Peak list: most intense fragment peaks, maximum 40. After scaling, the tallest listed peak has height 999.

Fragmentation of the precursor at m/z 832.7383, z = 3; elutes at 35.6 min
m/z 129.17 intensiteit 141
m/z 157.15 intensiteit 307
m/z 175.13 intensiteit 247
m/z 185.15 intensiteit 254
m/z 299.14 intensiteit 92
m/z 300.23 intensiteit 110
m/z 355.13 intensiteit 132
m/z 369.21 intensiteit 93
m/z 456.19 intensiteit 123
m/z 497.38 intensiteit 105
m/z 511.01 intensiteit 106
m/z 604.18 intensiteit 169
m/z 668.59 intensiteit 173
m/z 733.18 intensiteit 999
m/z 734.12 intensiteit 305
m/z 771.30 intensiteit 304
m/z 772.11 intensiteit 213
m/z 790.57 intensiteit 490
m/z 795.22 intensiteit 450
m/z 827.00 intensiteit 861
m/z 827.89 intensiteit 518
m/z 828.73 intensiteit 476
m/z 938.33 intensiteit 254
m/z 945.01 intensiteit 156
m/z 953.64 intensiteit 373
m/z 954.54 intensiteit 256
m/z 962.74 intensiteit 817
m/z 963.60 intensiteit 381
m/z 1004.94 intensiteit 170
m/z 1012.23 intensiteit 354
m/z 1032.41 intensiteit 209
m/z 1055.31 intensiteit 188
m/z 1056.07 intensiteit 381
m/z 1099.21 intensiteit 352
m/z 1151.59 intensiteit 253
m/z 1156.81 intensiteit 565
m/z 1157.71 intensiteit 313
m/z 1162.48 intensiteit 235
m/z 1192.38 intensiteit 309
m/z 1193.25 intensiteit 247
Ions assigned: {"y1 +R": 175.13, "y8^2+": 511.01, "y10^2+ +GE": 604.18, "y11^2+ +E": 668.59, "y13^2+ +DE": 790.57, "y16^2+ +QTD": 962.74, "y17^2+ +V": 1012.23, "y18^2+ +S": 1055.31, "y19^2+ +S": 1099.21, "y20^2+ +D": 1156.81, "y21^2+ +A": 1192.38, "y21^3+": 795.22, "b2 +IA": 185.15, "b3 +D": 300.23, "b10": 1032.41, "b4-H2O": 369.21, "b5-H2O": 456.19, "a2 or y1-H2O": 157.15, "y12^2+ or y19^3+": 733.18, "p-H2O^3+": 827.00}
Match: IADSSVQTDDEEGEGRYLVTRR (99%)
Mods: none
Monoisotopic mass: 2495.1888 Da
Intensity explained: 57%
Cleavages seen: 12 of 21
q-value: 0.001
Protein's organism: Mus musculus

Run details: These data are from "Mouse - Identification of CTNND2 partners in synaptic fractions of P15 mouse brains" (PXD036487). Derived from Mus musculus. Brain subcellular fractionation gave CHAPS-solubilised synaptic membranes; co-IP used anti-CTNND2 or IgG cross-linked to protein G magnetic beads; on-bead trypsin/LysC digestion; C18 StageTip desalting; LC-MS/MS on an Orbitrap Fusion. Digest: trypsin. The instrument was Orbitrap Fusion, and the fragmentation method was HCD. Low-resolution MS/MS; allow 0.5 m/z on fragment masses.